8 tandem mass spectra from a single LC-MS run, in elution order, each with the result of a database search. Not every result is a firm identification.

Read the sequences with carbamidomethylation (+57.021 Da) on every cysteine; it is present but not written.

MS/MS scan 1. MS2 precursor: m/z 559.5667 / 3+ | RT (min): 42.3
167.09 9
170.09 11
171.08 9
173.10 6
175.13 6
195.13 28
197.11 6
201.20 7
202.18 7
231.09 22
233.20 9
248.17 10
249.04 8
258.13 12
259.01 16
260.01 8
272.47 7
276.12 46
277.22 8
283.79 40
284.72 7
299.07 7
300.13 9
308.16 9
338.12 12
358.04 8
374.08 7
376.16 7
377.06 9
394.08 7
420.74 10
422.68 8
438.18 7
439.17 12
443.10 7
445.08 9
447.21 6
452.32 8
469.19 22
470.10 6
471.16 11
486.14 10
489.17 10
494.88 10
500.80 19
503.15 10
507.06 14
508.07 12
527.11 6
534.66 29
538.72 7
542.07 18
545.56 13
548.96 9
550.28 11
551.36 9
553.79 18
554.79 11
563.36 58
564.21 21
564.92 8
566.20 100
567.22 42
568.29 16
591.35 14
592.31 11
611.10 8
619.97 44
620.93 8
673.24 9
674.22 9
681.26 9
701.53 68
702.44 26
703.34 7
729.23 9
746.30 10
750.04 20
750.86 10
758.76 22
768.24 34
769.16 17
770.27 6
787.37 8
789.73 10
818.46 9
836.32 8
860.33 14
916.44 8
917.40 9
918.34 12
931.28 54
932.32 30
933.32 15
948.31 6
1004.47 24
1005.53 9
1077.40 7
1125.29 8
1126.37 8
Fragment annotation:
  175.13 y_1
  338.12 y_2
  469.19 y_3
  566.20 y_4
  283.79 y_4++
  681.26 y_5
  768.24 y_6
  931.28 y_7
  534.66 y_8++
  1125.29 y_9
  563.36 y_9++
  619.97 y_10++
  701.53 y_11++
  758.76 y_12++
  276.12 b_2
  439.17 b_3
  746.30 b_6
  259.01 b_2-NH3
  553.79 p-H2O+++
  470.10 y_3 iso1
  567.22 y_4 iso1
  769.16 y_6 iso1
  932.32 y_7 iso1
Suggested sequence: CN[Deamidated]YLGHYSDPMYR [99%]
Theoretical neutral mass: 1675.6759 Da
Share of listed intensity explained: 47%
Observed mass: 1675.678 Da

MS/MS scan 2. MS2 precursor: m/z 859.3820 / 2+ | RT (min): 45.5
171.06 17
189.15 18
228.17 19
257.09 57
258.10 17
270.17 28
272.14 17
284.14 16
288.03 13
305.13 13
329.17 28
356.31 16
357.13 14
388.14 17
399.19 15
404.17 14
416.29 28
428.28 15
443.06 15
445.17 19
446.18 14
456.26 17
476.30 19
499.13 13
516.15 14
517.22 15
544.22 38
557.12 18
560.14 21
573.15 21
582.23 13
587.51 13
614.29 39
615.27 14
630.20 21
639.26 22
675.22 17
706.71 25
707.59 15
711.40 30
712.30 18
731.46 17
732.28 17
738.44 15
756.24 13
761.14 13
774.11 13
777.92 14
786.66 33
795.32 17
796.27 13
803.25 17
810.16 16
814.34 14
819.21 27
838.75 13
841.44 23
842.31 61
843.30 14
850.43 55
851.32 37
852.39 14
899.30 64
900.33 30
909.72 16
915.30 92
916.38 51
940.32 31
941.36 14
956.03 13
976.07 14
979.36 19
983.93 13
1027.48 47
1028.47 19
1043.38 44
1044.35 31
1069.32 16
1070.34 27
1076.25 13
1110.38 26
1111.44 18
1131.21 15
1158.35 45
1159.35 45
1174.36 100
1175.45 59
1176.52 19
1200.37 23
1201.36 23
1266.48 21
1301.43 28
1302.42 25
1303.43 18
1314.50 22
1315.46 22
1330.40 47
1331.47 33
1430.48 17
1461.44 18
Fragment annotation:
  272.14 y_2
  329.17 y_3
  557.12 y_5
  614.29 y_6
  761.14 y_7
  915.30 y_9
  1043.38 y_10
  1174.36 y_11
  1330.40 y_13
  1461.44 y_14
  731.46 y_14++
  795.32 y_15++
  257.09 b_3
  388.14 b_4
  445.17 b_5
  544.22 b_6
  675.22 b_7
  803.25 b_8
  842.31 b_9-H2O
  940.32 b_10-NH3
  516.15 a_6
  850.43 p-H2O++
  615.27 y_6 iso1
  916.38 y_9 iso1
  941.36 b_10-NH3 iso1
  1044.35 y_10 iso1
  1175.45 y_11 iso1
  1331.47 y_13 iso1
Suggested sequence: GAQMGVMQGPM[Oxidation]GPMGPR [40%]; GAQMGVMQGPMGPM[Oxidation]GPR [20%]; GAQMGVMQGP[Oxidation]MGPMGPR [10%]; GAQMGVM[Oxidation]QGPMGPMGPR [10%]
The doubt is over which residue is modified.
Observed mass: 1716.749 Da

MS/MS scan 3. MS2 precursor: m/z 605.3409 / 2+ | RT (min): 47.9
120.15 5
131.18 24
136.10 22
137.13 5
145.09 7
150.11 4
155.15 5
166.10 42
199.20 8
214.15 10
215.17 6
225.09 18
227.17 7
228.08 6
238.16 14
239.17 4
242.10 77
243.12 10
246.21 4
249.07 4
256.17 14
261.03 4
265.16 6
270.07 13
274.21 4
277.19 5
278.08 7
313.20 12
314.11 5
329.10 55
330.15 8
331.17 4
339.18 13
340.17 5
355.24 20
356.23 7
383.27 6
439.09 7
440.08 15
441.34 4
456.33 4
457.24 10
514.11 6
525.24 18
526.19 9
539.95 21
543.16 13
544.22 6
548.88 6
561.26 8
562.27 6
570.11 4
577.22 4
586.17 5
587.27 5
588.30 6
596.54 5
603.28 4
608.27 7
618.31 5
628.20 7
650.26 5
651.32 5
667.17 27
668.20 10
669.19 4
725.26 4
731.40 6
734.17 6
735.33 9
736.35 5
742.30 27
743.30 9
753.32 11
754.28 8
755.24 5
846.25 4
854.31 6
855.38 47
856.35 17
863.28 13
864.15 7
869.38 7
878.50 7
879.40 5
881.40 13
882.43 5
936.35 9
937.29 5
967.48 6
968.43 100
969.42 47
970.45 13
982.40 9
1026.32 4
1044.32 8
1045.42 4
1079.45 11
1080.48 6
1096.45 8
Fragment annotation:
  155.15 y_1
  270.07 y_2
  383.27 y_3
  628.20 y_5
  742.30 y_6
  855.38 y_7
  968.43 y_8
  1096.45 y_9
  242.10 b_2
  355.24 b_3
  725.26 y_6-NH3
  225.09 b_2-NH3
  214.15 a_2
  356.23 b_3 iso1
  743.30 y_6 iso1
  856.35 y_7 iso1
  969.42 y_8 iso1
Suggested sequence: IQLINNMLDK[Label:13C(6)15N(2)] [99%]
Theoretical neutral mass: 1208.6678 Da
Share of listed intensity explained: 37%
Observed mass: 1208.667 Da

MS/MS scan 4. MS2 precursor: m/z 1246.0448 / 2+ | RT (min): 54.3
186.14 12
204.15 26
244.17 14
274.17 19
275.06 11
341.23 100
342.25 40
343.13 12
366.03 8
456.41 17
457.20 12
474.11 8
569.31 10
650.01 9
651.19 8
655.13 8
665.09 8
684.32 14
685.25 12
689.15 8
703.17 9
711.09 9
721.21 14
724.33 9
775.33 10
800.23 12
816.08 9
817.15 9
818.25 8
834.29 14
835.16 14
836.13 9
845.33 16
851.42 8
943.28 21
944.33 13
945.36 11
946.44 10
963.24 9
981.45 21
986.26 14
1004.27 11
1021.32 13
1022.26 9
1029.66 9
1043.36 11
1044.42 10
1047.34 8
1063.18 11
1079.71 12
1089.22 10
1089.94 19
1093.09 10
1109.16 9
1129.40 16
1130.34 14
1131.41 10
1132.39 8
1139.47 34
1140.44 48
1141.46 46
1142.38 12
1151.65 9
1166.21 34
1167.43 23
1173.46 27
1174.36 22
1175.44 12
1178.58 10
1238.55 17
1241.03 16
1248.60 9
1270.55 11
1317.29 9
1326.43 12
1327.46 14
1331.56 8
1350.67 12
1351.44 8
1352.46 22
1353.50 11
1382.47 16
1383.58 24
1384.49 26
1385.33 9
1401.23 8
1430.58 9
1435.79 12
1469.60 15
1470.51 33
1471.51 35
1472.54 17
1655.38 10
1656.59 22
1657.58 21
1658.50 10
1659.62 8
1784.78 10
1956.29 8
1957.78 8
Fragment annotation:
  244.17 y_2
  341.23 y_3
  456.41 y_4
  569.31 y_5
  684.32 y_6
  943.28 y_8
  1139.47 y_10
  1469.60 y_14
  274.17 b_2
  834.29 b_7
  1350.67 b_12
  1430.58 b_13-NH3
  944.33 y_8 iso1
Suggested sequence: ICMEDGQWSGGEPVCVDIDPPK selected as M+2 [85%]; ICMEDGQ[Deamidated]WSGGEPVCVDIDPPK selected as M+1 [10%]
The extra dalton could be deamidation or an isotope peak.
Theoretical neutral mass: 2488.0709 Da
Share of listed intensity explained: 19%
Observed mass: 2490.075 Da (M+2 peak)

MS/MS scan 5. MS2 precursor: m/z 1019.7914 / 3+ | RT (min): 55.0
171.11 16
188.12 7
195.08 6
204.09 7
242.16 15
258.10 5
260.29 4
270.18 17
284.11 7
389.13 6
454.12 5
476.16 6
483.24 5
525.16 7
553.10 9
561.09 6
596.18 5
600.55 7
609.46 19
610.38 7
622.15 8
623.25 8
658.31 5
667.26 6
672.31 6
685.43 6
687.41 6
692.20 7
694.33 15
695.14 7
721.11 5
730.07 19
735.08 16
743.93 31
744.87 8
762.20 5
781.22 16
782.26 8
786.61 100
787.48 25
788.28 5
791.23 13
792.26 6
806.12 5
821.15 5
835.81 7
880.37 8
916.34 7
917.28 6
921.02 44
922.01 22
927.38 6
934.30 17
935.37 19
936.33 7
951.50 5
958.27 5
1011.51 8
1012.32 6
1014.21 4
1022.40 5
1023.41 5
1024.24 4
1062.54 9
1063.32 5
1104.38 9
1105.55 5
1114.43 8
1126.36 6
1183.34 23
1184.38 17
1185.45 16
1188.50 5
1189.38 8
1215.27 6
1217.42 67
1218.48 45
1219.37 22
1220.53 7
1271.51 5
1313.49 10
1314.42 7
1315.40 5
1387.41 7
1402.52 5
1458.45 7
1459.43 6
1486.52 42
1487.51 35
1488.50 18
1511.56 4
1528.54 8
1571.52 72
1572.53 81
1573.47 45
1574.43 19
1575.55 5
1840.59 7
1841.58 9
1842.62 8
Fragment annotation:
  389.13 y_3
  667.26 y_5
  781.22 y_6
  880.37 y_7
  1126.36 y_9
  1183.34 y_10
  1458.45 y_13
  730.07 y_13++
  1571.52 y_14
  786.61 y_14++
  835.81 y_15++
  1840.59 y_17
  921.02 y_17++
  1062.54 y_20++
  622.15 b_7
  934.30 b_11
  1104.38 b_13
  553.10 b_13++
  1217.42 b_14
  609.46 b_14++
  1387.41 b_16
  694.33 b_16++
  1486.52 b_17
  743.93 b_17++
  916.34 b_11-H2O
  791.23 b_18-H2O++
  762.20 a_9
  782.26 y_6 iso1
  1105.55 b_13 iso1
  1184.38 y_10 iso1
  1459.43 y_13 iso1
  1487.51 b_17 iso1
  1572.53 y_14 iso1
  1841.58 y_17 iso1
Suggested sequence: GHP[Oxidation]GSP[Oxidation]GPAGSP[Oxidation]GLP[Oxidation]GVP[Oxidation]GSMGDMVNYDEIK [70%]
Observed mass: 3056.352 Da

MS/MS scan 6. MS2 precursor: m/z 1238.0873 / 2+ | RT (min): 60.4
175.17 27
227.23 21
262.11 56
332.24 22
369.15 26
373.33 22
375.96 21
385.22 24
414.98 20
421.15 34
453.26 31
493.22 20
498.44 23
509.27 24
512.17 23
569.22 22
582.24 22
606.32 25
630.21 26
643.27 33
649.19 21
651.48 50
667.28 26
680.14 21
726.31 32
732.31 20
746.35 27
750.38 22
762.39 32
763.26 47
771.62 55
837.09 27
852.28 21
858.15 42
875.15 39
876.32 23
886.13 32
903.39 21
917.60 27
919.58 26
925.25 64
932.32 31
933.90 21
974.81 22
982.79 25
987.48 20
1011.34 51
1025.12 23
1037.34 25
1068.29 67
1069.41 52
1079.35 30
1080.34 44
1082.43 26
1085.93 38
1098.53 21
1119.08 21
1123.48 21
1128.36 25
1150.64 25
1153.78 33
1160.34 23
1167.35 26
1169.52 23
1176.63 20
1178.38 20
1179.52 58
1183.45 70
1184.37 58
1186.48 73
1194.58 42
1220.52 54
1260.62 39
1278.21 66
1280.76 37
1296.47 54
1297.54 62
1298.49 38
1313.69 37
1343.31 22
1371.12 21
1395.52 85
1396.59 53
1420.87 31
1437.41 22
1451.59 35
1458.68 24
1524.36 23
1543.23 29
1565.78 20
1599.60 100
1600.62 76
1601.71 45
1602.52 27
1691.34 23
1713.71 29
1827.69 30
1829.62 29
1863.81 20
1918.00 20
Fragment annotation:
  493.22 y_4
  750.38 y_7
  1011.34 y_10
  1068.29 y_11
  1183.45 y_12
  1296.47 y_13
  649.19 y_13++
  1395.52 y_14
  771.62 y_15++
  1599.60 y_16
  1827.69 y_18
  875.15 b_8
  932.32 b_9
  1079.35 b_10
  1178.38 b_11
  732.31 y_7-H2O
  630.21 b_6-NH3
  858.15 b_8-NH3
  1160.34 b_11-H2O
  1863.81 b_19-NH3
  876.32 b_8 iso1
  1069.41 y_11 iso1
  1184.37 y_12 iso1
  1396.59 y_14 iso1
  1600.62 y_16 iso1
Suggested sequence: TCLNSADIGFVIDGSSSVGTGNFR selected as M+1 [98%]
Theoretical neutral mass: 2473.1544 Da
Share of listed intensity explained: 32%
Observed mass: 2474.160 Da (M+1 peak)

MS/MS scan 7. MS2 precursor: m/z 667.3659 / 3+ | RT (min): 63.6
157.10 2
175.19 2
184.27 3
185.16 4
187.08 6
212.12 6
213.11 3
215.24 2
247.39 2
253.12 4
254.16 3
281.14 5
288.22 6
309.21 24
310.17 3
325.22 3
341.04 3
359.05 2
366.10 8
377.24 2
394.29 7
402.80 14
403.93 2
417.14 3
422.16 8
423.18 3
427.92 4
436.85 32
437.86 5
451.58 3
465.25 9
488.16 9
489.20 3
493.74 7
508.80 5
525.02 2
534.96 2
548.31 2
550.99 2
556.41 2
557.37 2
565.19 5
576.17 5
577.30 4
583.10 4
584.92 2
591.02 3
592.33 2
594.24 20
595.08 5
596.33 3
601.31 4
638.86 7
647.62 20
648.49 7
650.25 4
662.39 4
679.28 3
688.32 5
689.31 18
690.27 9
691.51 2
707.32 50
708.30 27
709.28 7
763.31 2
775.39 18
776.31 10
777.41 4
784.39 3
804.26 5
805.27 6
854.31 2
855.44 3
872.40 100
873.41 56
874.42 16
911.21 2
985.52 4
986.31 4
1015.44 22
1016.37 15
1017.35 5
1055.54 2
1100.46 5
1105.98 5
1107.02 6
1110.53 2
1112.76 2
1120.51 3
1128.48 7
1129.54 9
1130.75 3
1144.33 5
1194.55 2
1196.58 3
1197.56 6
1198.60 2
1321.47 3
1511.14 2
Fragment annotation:
  288.22 y_2
  417.14 y_3
  488.16 y_4
  601.31 y_5
  688.32 y_6
  775.39 y_7
  872.40 y_8
  436.85 y_8++
  985.52 y_9
  1196.58 y_11
  647.62 y_12++
  253.12 b_2
  366.10 b_3
  465.25 b_4
  594.24 b_5
  707.32 b_6
  804.26 b_7
  402.80 b_7++
  1015.44 b_9
  1128.48 b_10
  855.44 y_8-NH3
  576.17 b_5-H2O
  689.31 b_6-H2O
  1110.53 b_10-H2O
  489.20 y_4 iso1
  595.08 b_5 iso1
  708.30 b_6 iso1
  776.31 y_7 iso1
  873.41 y_8 iso1
  1016.37 b_9 iso1
Suggested sequence: N[Deamidated]HLVEIPPNLPSSLAELR [98%]
Theoretical neutral mass: 1999.0738 Da
Share of listed intensity explained: 62%
Observed mass: 1999.076 Da

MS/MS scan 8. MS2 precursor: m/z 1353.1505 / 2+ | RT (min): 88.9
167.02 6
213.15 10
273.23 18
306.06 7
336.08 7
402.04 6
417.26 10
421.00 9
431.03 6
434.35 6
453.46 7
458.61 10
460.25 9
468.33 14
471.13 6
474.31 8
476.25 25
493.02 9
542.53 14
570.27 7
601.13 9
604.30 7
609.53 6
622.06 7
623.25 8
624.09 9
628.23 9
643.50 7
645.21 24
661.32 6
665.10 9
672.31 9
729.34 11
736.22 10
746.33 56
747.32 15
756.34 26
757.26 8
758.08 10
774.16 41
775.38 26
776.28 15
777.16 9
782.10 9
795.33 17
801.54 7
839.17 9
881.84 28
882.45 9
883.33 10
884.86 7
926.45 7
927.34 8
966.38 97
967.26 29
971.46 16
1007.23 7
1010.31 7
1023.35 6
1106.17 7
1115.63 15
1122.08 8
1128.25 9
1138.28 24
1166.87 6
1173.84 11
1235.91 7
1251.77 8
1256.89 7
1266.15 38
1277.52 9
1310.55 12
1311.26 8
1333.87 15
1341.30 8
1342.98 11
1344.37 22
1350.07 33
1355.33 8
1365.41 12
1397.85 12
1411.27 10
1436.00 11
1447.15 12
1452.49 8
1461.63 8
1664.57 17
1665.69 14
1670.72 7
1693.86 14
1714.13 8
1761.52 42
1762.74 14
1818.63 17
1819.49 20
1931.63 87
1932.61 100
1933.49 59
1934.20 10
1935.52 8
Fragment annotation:
  570.27 y_6
  795.33 y_9
  882.45 y_10
  1010.31 y_12
  1138.28 y_13
  1310.55 y_15
  1664.57 y_19
  1761.52 y_20
  1818.63 y_21
  1931.63 y_22
  966.38 y_22++
  1115.63 y_25++
  306.06 b_3
  476.25 b_5
  604.30 b_6
  661.32 b_7
  774.16 b_8
  1452.49 b_16
  623.25 y_7-H2O
  624.09 y_7-NH3
  756.34 b_8-H2O
  926.45 b_10-H2O
  927.34 b_10-NH3
  1023.35 b_11-H2O
  746.33 a_8
  1665.69 y_19 iso1
  1819.49 y_21 iso1
  1932.61 y_22 iso1
Suggested sequence: GFTGLQGLP[Oxidation]GPP[Oxidation]GPSGDQGASGPAGPSGPR [70%]
Observed mass: 2704.286 Da

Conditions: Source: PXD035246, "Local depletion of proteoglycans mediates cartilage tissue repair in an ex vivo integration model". This one is from Sus scrofa domesticus. Explants homogenized in Tris with inhibitors, reduced with DTT, alkylated with iodoacetamide, GuHCl resuspension, trypsin digestion, C18 SPE; nanoLC on 50 cm EASY-Spray C18, 60 min gradient, Orbitrap Fusion Lumos DDA with CID ion-trap MS2. Sample details: material: articular cartilage explant; medium: SILAC DMEM with 10% dialyzed FBS, heavy arginine and lysine. Protein cleavage by trypsin. Spectra were acquired by HCD fragmentation; the instrument was Orbitrap Fusion Lumos. Fragments were measured at unit resolution, so match them within 0.5 m/z.